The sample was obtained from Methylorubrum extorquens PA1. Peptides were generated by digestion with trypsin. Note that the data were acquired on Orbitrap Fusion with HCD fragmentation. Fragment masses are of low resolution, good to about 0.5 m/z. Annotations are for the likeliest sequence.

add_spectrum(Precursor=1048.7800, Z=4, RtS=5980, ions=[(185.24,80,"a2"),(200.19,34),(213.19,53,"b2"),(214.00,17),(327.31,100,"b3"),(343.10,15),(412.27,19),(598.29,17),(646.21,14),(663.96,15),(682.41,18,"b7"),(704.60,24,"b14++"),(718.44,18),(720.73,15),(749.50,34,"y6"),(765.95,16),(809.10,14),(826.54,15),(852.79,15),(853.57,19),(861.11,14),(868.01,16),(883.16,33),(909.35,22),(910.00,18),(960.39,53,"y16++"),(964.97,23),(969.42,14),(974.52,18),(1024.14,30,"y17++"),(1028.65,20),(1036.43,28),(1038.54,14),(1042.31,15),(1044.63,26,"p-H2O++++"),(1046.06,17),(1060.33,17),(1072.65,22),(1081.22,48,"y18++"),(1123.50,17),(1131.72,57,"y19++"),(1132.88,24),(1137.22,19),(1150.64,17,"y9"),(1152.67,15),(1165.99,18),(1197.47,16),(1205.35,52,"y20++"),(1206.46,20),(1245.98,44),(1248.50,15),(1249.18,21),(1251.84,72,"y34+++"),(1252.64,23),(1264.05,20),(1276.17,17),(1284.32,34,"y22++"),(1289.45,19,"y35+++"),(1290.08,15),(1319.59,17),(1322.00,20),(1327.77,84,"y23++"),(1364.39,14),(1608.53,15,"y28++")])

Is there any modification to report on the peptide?
No modifications to list.

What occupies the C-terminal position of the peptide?
It is arginine (R).

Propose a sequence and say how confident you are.
LVNLGNATGHPSFVMSASFTNQTLAQIELWTNPGKYER
P(correct): 0.99